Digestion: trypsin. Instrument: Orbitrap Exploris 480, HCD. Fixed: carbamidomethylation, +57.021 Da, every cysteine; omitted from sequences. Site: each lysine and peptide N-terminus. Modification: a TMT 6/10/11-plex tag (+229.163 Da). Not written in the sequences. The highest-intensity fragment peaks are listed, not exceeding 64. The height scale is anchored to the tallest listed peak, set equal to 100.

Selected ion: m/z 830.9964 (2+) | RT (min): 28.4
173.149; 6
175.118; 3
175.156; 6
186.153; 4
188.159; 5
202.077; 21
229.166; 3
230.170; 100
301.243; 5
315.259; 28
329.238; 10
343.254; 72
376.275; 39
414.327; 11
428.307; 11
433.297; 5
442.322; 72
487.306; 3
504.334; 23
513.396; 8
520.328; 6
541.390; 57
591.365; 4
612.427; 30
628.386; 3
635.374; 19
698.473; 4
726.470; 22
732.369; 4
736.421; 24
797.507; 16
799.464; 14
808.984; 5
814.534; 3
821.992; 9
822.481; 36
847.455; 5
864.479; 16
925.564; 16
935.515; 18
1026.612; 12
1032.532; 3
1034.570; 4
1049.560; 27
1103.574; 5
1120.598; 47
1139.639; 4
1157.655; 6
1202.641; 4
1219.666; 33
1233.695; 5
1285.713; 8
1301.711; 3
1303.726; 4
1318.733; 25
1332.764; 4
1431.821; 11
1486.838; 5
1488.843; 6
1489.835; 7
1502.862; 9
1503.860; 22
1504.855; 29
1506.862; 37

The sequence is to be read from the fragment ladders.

In neutral form, the 2+ precursor at m/z 830.9964 has a mass of 1659.978 Da.

y series from the C-terminal end, starting value H2O + H+ (19.018):
y1 376.275: +357.257 = K(+229.16)
y2 504.334: +128.059 = Q
y3 635.374: +131.040 = M
y4 736.421: +101.047 = T
y5 864.479: +128.058 = Q
y6 935.515: +71.036 = A
y7 1049.560: +114.045 = N
y8 1120.598: +71.038 = A
y9 1219.666: +99.068 = V
y10 1318.733: +99.067 = V
Interval from the last y ion to the full peptide (MH+): 342.25 = L/I with the terminal +229.16

b ladder, read from the N-terminal end, beginning with a proton (1.007):
b1 343.254: +342.247 = L/I with the terminal +229.16
b2 442.322: +99.068 = V
b3 541.390: +99.068 = V
b4 612.427: +71.037 = A
b5 726.470: +114.043 = N
b6 797.507: +71.037 = A
b7 925.564: +128.057 = Q
b8 1026.612: +101.048 = T
b9 1157.655: +131.043 = M
b10 1285.713: +128.058 = Q
MH+ - H2O - last b ion: 357.26 = K(+229.16)

LVVANAQTMQK, calculated mass 1659.975 Da, is the peptide that was matched. Caveat: nothing in these steps tells L from I.

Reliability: secure
Assigned peaks: 376.275 is y1, 504.334 is y2, 635.374 is y3, 736.421 is y4, 864.479 is y5, 935.515 is y6, 1049.560 is y7, 1120.598 is y8, 1219.666 is y9, 1318.733 is y10, 343.254 is b1, 442.322 is b2, 541.390 is b3, 612.427 is b4, 726.470 is b5, 797.507 is b6, 925.564 is b7, 1026.612 is b8, 1157.655 is b9, 1285.713 is b10, 487.306 is y2-NH3, 847.455 is y5-NH3, 1032.532 is y7-NH3, 1103.574 is y8-NH3, 1202.641 is y9-NH3, 1301.711 is y10-NH3, 1139.639 is b9-H2O, 315.259 is a1, 414.327 is a2, 513.396 is a3, 698.473 is a5, 821.992 is parent-H2O++, 822.481 is parent-NH3++, 230.170 is whole tag